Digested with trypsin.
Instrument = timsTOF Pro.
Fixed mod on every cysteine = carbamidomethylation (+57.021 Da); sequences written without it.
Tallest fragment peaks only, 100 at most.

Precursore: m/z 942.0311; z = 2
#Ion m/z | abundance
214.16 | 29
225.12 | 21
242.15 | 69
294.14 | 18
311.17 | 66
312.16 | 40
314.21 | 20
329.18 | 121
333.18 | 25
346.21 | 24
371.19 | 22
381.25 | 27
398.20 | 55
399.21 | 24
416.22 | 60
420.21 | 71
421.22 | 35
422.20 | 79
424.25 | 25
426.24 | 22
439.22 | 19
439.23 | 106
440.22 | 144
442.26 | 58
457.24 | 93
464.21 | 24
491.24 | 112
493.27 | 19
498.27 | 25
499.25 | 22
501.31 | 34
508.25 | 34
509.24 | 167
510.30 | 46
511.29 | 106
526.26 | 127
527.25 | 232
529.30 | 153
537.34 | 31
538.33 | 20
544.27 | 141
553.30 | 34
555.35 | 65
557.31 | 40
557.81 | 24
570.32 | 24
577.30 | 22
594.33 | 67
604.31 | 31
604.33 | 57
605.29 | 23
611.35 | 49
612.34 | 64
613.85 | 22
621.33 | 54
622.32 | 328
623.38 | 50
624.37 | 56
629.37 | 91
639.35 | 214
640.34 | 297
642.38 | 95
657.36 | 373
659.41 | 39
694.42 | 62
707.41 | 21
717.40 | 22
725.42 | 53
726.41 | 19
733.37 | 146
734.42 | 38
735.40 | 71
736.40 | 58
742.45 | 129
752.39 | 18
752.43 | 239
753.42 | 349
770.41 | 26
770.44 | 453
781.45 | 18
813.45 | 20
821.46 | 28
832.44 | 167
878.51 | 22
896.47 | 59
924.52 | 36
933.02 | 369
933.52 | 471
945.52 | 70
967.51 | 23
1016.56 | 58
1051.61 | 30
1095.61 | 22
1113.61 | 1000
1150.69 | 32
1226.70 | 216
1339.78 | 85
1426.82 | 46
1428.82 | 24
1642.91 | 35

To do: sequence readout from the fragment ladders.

Neutral precursor mass: 1882.048 Da, from m/z 942.0311 at charge 2+.

For the y series, read from the C-terminus and start from water plus a proton (19.018):
y ion 333.18: +314.16 = maybe K + W; order not shown
y ion 420.21: +87.03 = S
y ion 491.24: +71.03 = A
y ion 604.33: +113.09 = L/I
y ion 733.37: +129.04 = E
y ion 832.44: +99.07 = V
y ion 945.52: +113.08 = L/I
y ion 1016.56: +71.04 = A
y ion 1113.61: +97.05 = P
y ion 1226.70: +113.09 = L/I
y ion 1339.78: +113.08 = L/I
y ion 1426.82: +87.04 = S
The whole peptide (MH+) lies 456.23 above the last y ion, matching an open gap

Take a proton (1.007) as the start and read the b series from the N-terminus:
b2 242.15: +241.14 = maybe L/I + Q; order not shown
b3 329.18: +87.03 = S
b4 457.24: +128.06 = Q
b5 544.27: +87.03 = S
b6 657.36: +113.09 = L/I
b7 770.44: +113.08 = L/I
b ion 1051.61: +281.17 = an open gap
b ion 1150.69: +99.08 = V

These singly charged ions give only part of the sequence: {241.14}SQSLLPALVELAS{314.16}. Each L may be isoleucine.

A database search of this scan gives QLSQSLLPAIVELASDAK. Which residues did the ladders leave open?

The gap of 241.14 is QL, calculated 241.143.
The gap of 314.16 is DAK, calculated 314.159.
Total: 1882.041 Da calculated, 1882.048 Da from the precursor.

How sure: 0.99
Labelled peaks: 214.16 a2+ | 225.12 b2-NH3+ | 242.15 b2+ | 311.17 b3-H2O+ | 312.16 b3-NH3+ | 314.21 int. SLL | 329.18 b3+ | 333.18 y3+ | 381.25 int. PAIV | 416.22 int. LSQS | 420.21 y4+ | 439.23 b4-H2O+ | 440.22 b4-NH3+ | 442.26 int. QSLL | 457.24 b4+ | 491.24 y5+ | 526.26 b5-H2O+ | 527.25 b5-NH3+ | 544.27 b5+ | 557.31 y11++ | 604.33 y6+ | 613.85 y12++ | 623.38 int. PAIVEL | 629.37 a6+ | 639.35 b6-H2O+ | 640.34 b6-NH3+ | 657.36 b6+ | 733.37 y7+ | 742.45 a7+ | 752.43 b7-H2O+ | 753.42 b7-NH3+ | 770.44 b7+ | 821.46 y16++ | 832.44 y8+ | 933.02 p-H2O++ | 933.52 p-H2O++ M+1 | 945.52 y9+ | 1016.56 y10+ | 1051.61 b10+ | 1095.61 y11-H2O+ | 1113.61 y11+ | 1150.69 b11+ | 1226.70 y12+ | 1339.78 y13+ | 1426.82 y14+